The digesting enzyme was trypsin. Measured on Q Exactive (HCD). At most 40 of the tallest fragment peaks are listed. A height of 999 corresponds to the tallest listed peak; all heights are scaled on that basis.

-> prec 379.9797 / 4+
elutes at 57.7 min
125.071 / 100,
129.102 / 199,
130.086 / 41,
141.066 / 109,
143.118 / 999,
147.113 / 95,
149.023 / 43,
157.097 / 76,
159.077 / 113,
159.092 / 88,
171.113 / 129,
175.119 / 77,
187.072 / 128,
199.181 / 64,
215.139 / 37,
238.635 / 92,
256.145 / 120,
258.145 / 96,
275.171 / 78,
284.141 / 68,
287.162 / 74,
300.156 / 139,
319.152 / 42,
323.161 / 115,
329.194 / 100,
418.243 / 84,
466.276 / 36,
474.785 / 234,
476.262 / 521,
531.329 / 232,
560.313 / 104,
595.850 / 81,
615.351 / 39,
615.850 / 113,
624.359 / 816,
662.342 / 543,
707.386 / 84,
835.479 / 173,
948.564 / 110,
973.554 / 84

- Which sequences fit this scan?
  GLVGEIIKRFEQK
Estimated confidence: 0.99

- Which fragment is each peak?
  {"y1": 147.113, "y2": 275.171, "y5": 707.386, "y6": 835.479, "y6^2+": 418.243, "y7": 948.564, "y7^2+": 474.785, "y8^2+": 531.329, "y9^2+": 595.850, "y10^2+": 624.359, "b2": 171.113, "y1-18": 129.102, "y1-17": 130.086, "y2-17": 258.145, "y7-17^2+": 466.276, "y10-18^2+": 615.351, "y10-17^2+": 615.850, "a2": 143.118, "internal VG": 157.097, "internal GE-28": 159.077, "internal GE": 187.072, "internal GEI": 300.156}

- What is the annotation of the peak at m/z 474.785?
  At m/z 474.785: y7^2+, corresponding to the last 7 residues (IKRFEQK), charge 2+.

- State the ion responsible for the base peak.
  The signal at m/z 143.118 is annotated a2: the first 2 residues (GL), charge 1+, minus CO.

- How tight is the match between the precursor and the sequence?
  Calc. m/z 379.9766, error +8.1 ppm.